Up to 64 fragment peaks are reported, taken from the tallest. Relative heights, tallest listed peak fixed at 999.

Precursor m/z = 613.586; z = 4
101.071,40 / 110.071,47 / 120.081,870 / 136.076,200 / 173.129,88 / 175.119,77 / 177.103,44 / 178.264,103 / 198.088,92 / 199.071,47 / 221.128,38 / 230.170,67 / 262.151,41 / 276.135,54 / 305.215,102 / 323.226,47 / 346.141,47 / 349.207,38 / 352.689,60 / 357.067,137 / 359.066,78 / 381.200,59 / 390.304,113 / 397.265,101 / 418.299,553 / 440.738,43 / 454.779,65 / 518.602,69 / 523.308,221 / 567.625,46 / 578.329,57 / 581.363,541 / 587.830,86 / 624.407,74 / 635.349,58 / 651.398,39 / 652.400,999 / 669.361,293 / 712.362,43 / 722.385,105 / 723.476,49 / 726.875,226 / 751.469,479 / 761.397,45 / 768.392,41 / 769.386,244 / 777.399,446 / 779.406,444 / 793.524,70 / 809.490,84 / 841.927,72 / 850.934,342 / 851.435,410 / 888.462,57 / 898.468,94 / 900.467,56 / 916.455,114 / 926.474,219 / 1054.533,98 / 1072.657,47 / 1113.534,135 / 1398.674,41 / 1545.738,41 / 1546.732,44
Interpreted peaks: 175.119 (y1) | 262.151 (y2) | 793.524 (y4) | 397.265 (y4^2+) | 454.779 (y5^2+) | 523.308 (y6^2+) | 349.207 (y6^3+) | 587.830 (y7^2+) | 669.361 (y8^2+) | 726.875 (y9^2+) | 777.399 (y10^2+) | 518.602 (y10^3+) | 850.934 (y11^2+) | 567.625 (y11^3+) | 900.467 (y12^2+) | 418.299 (b1) | 581.363 (b2) | 652.400 (b3) | 751.469 (b4) | 768.392 (y10-H2O^2+) | 841.927 (y11-H2O^2+) | 390.304 (a1) | 624.407 (a3) | 723.476 (a4) | 110.071 (immonium H) | 120.081 (immonium F) | 136.076 (immonium Y) | 305.215 (cleaved tag) | 851.435 (y11^2+ 13C)
Best hit: (+304.21)-LYAVFTDYEHDK(+304.21)VSR
Confidence: secure
Modifications: a TMTpro tag on the N-terminus and a TMTpro tag on K12; Calculated mass: 2450.3091 Da; Share of listed intensity explained: 69%; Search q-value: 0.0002; From protein: Polyribonucleotide nucleotidyltransferase 1, mitochondrial (Pnpt1, Q8K1R3); Location: 295-309; Species: Mus musculus; Observed mass: 2450.315 Da; Stretches of unproven order: K12-V13

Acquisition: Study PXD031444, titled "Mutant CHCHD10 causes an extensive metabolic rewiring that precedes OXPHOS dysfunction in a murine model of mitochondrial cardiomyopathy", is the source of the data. The biological material was derived from Mus musculus. Sample conditions: material: heart. The proteins had been digested by trypsin. Mass spectrometer: Orbitrap Fusion Lumos. Fragmentation method: HCD.